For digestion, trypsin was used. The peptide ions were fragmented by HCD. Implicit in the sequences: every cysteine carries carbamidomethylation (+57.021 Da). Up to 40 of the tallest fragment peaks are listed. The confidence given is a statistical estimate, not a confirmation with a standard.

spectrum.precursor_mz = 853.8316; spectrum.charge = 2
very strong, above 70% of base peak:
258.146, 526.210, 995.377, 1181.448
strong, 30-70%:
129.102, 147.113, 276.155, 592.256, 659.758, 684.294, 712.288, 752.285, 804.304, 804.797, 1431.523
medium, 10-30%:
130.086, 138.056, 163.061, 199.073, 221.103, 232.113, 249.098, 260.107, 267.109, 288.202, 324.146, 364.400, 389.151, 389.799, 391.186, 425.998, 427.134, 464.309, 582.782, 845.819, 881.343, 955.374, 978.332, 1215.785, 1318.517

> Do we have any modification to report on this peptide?
No, none.

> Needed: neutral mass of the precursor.
Evaluating 2 × (m/z − 1.00728) gives 1705.649 Da.

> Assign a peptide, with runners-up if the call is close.
VCEHWNECSNDEK
Confidence: 0.99

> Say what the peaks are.
147.11: y1, 276.16: y2, 391.19: y3, 592.26: y5, 752.29: y6, 881.34: y7, 995.38: y8, 1181.45: y9, 1318.52: y10, 659.76: y10(2+), 804.30: y12(2+), 260.11: b2, 389.15: b3, 526.21: b4, 712.29: b5, 955.37: b7, 1431.52: b11, 129.10: y1-H2O, 130.09: y1-NH3, 258.15: y2-H2O, 978.33: y8-NH3, 232.11: a2, 684.29: a5, 249.10: EH-H2O internal, 267.11: EH internal, 324.15: HW internal

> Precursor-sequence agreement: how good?
Theory gives m/z 853.8303; the error is then +1.5 ppm.